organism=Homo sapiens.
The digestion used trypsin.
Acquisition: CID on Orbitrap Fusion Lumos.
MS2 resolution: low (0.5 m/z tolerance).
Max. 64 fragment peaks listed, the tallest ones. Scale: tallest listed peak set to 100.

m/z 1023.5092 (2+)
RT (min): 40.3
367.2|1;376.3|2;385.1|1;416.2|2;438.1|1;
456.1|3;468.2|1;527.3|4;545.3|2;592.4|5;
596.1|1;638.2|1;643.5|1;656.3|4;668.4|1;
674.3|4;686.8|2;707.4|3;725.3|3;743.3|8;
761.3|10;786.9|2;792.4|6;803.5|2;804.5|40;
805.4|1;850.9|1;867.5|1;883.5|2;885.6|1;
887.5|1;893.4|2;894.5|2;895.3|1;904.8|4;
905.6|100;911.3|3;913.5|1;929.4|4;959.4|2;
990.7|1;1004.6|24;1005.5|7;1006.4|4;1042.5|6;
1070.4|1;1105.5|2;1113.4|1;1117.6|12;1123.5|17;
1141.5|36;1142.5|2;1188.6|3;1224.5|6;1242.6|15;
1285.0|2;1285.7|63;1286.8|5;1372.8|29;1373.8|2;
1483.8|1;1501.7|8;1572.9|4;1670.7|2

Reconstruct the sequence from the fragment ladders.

A neutral mass of 2045.004 Da follows from the precursor at m/z 1023.5092 with charge 2+.

y ions in order from the C-terminus, measured from water plus a proton (19.018):
y1 376.3: +357.3 = K(+229.16)
y3 592.4: +216.1 = a gap consistent with D + T, or E + S
y4 707.4: +115.0 = D
y5 804.5: +97.1 = P
y6 905.6: +101.1 = T
y7 1004.6: +99.0 = V
y8 1117.6: +113.0 = L/I
y9 1188.6: +71.0 = A
y10 1285.7: +97.1 = P
y11 1372.8: +87.1 = S
y12 1501.7: +128.9 = E
y13 1572.9: +71.2 = A
Mass difference, last y ion to MH+: 473.1 = an unassigned stretch

b ions in order from the N-terminus, measured from a proton (1.007):
b? 545.3: +544.3 = an unassigned stretch
b? 674.3: +129.0 = E
b? 761.3: +87.0 = S
b? 929.4: +168.1 = a gap consistent with A + P
b? 1042.5: +113.1 = L/I
b? 1141.5: +99.0 = V
b? 1242.6: +101.1 = T

Together the steps give <gap 473.1>AESPALVTPD<gap 216.1>K[TMT6plex], with each open stretch written as its mass. L is written for L/I.

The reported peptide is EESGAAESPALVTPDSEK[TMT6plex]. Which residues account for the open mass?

473.1: EESGA, 473.176 by calculation
216.1: SE, 216.075 by calculation
The whole peptide comes to 2045.000 Da, against 2045.004 measured.

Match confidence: very strong, 99%
Interpreted peaks: 376.3 y1, 456.1 b5-H2O, 527.3 b6-H2O, 545.3 b6, 592.4 y3, 656.3 b7-H2O, 674.3 b7, 707.4 y4, 743.3 b8-H2O, 761.3 b8, 804.5 y5, 805.4 y5 13C, 894.5 y16²⁺, 905.6 y6, 911.3 b10-H2O, 929.4 b10, 1004.6 y7, 1005.5 y7 13C, 1042.5 b11, 1117.6 y8, 1123.5 b12-H2O, 1141.5 b12, 1142.5 b12 13C, 1188.6 y9, 1224.5 b13-H2O, 1242.6 b13, 1285.7 y10, 1286.8 y10 13C, 1372.8 y11, 1373.8 y11 13C, 1501.7 y12, 1572.9 y13